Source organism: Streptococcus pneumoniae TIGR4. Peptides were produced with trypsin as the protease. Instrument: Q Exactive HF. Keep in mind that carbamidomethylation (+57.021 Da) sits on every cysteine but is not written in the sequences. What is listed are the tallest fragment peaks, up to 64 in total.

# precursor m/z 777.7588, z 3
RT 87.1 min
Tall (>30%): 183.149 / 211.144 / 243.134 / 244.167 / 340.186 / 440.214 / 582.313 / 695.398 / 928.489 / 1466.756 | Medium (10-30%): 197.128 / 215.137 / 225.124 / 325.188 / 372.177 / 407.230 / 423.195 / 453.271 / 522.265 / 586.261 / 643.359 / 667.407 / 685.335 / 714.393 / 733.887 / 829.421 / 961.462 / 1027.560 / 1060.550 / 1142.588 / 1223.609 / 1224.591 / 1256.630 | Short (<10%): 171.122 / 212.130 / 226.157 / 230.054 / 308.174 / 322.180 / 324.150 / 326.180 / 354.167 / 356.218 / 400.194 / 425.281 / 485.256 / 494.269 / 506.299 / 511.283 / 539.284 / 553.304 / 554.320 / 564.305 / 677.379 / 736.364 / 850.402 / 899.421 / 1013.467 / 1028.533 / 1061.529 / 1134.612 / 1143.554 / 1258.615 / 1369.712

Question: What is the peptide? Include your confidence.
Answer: AVPIEIELPLNDVVDAHVYPK
Confidence in the match: 99%

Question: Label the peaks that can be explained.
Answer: 244.167 = y2, 407.230 = y3, 506.299 = y4, 643.359 = y5, 322.180 = y5^2, 714.393 = y6, 829.421 = y7, 928.489 = y8, 1027.560 = y9, 1142.588 = y10, 1256.630 = y11, 1369.712 = y12, 1466.756 = y13, 733.887 = y13^2, 226.157 = y2-H2O, 308.174 = AHV internal, 325.188 = PLN internal, 340.186 = PIE internal, 354.167 = EIE-H2O internal, 356.218 = IEI internal, 372.177 = EIE internal, 440.214 = PLND internal, 453.271 = PIEI internal, 539.284 = PLNDV internal, 582.313 = PIEIE internal, 695.398 = PIEIEL internal

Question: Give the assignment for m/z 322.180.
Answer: m/z 322.180 corresponds to y5^2, i.e. the last 5 residues (HVYPK), charge 2+.

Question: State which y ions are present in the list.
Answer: y2, y3, y4, y5, y6, y7, y8, y9, y10, y11, y12 and y13.